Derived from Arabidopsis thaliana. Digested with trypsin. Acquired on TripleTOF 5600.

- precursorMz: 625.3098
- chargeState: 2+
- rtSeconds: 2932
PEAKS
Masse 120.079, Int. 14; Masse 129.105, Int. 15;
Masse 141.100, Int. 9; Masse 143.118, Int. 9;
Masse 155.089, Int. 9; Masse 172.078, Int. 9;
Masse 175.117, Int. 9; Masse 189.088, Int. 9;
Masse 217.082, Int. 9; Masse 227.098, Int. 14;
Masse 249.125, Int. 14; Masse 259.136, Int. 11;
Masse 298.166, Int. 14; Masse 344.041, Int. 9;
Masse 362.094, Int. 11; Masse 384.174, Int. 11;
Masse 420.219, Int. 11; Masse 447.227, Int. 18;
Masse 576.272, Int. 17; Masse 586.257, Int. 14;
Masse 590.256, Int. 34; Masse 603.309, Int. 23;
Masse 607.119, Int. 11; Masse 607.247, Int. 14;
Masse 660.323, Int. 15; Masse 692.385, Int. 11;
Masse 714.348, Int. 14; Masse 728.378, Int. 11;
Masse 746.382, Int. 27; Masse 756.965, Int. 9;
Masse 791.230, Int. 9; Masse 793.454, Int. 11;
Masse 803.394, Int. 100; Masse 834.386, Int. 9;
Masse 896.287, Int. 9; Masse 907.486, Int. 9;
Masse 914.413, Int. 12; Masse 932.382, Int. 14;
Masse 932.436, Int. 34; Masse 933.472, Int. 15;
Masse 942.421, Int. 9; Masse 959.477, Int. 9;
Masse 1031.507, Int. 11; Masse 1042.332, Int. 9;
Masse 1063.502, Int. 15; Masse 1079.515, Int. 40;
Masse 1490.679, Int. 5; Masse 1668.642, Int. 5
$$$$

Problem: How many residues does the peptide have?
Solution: Its length is 12 residues.

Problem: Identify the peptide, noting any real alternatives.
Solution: GIFEGGLESANR
How sure: almost certain, 99%

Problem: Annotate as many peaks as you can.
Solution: immonium F at 120.079 | a2+ at 143.118 | y1+ at 175.117 | b4+ at 447.227 | y5+ at 576.272 | y7-H2O+ at 728.378 | y7+ at 746.382 | b8+ at 803.394 | y9+ at 932.436 | y10+ at 1079.515